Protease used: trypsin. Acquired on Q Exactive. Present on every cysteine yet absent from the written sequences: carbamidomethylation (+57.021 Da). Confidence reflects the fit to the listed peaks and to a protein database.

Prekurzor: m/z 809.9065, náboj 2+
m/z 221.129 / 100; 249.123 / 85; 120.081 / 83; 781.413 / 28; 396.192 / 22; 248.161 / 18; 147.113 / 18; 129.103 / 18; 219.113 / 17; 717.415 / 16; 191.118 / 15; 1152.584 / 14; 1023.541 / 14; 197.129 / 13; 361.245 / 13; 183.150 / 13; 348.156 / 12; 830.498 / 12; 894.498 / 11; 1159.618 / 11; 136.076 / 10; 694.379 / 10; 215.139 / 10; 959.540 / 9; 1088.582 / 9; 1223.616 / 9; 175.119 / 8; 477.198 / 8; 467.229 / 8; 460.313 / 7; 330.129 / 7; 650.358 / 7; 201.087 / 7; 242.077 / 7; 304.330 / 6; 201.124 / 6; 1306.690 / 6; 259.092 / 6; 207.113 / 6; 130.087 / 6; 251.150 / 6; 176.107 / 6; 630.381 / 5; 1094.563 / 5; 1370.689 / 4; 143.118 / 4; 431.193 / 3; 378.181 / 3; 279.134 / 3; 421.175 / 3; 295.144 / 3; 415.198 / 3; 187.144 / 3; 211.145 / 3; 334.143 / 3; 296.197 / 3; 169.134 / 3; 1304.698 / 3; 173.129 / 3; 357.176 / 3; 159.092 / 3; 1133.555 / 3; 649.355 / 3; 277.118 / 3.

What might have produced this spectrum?
* TFFAEEISSM(ox)VLTK (0.99)

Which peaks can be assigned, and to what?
[(221.129, "a2"), (249.123, "b2"), (120.081, "Imm-F"), (781.413, "y7"), (396.192, "b3"), (248.161, "y2"), (147.113, "y1"), (129.103, "y1-H2O"), (219.113, "int FA"), (717.415, "y7-CH4SO"), (191.118, "int FA-CO"), (1152.584, "y10"), (1023.541, "y9"), (197.129, "int LT-H2O"), (361.245, "y3"), (348.156, "int FAE"), (830.498, "y8-CH4SO"), (894.498, "y8"), (1159.618, "y11-CH4SO"), (694.379, "y6"), (215.139, "int LT"), (959.540, "y9-CH4SO"), (1088.582, "y10-CH4SO"), (1223.616, "y11"), (477.198, "int FAEE"), (467.229, "b4"), (460.313, "y4"), (330.129, "int AEE"), (201.087, "int AE"), (201.124, "int IS"), (1306.690, "y12-CH4SO"), (259.092, "int EE"), (130.087, "y1-NH3"), (630.381, "y6-CH4SO"), (1370.689, "y12"), (378.181, "b3-H2O"), (421.175, "int SSM(ox)V"), (295.144, "int FF"), (187.144, "int LT-CO"), (334.143, "int SM(ox)V"), (173.129, "int IS-CO")]

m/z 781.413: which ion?
m/z 781.413 is due to y7, that is, the last 7 residues (SSMVLTK), charge 1+.